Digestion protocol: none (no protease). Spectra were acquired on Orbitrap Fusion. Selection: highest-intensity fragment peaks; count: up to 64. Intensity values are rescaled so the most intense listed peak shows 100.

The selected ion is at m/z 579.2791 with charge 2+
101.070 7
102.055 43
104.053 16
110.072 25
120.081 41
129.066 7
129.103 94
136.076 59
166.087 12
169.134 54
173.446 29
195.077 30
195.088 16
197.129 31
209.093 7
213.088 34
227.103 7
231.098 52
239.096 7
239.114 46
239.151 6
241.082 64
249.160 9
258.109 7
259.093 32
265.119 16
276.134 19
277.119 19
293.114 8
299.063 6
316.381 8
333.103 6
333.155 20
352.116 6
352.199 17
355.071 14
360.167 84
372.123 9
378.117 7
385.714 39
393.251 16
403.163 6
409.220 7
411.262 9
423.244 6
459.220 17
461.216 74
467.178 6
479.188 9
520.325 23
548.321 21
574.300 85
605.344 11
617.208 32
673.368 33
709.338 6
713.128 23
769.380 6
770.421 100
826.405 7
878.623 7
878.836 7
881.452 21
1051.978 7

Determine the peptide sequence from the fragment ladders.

The 2+ precursor ion, m/z 579.2791, has neutral mass 1156.544 Da.

We read the y series from the C-terminus, starting from water plus a proton (19.018):
y1 166.087: +147.069 = F
y3 360.167: +194.080 = a gap consistent with G + H
y4 461.216: +101.049 = T
y5 574.300: +113.084 = L/I
y6 673.368: +99.068 = V
y7 770.421: +97.053 = P
Gap from the last y ion to MH+: 387.13 = residues left unassigned

From these steps alone: {387.13}PVLT{194.080}F. Mass does not tell L from I, so L stands for either.

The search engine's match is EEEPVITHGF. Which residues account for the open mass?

- EEE: calculated 387.128, observed 387.13
- HG: calculated 194.080, observed 194.080
Whole peptide: calculated 1156.540 Da, measured 1156.544.

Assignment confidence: very high
Ions assigned:
m/z 770.421: y7
m/z 574.300: y5
m/z 360.167: y3
m/z 461.216: y4
m/z 241.082: b2-H2O
m/z 169.134: int PV-CO
m/z 231.098: a2
m/z 239.114: int TH
m/z 102.055: a1
m/z 120.081: F immonium
m/z 385.714: y7²⁺
m/z 673.368: y6
m/z 259.093: b2
m/z 197.129: int PV
m/z 110.072: H immonium
m/z 881.452: y8-H2O
m/z 548.321: int PVITH
m/z 352.199: int ITH
m/z 459.220: b8-H2O²⁺
m/z 195.088: int HG
m/z 166.087: y1
m/z 605.344: int PVITHG
m/z 411.262: int PVIT
m/z 409.220: int ITHG
m/z 227.103: int EP
m/z 209.093: int EP-H2O
m/z 467.178: b4-H2O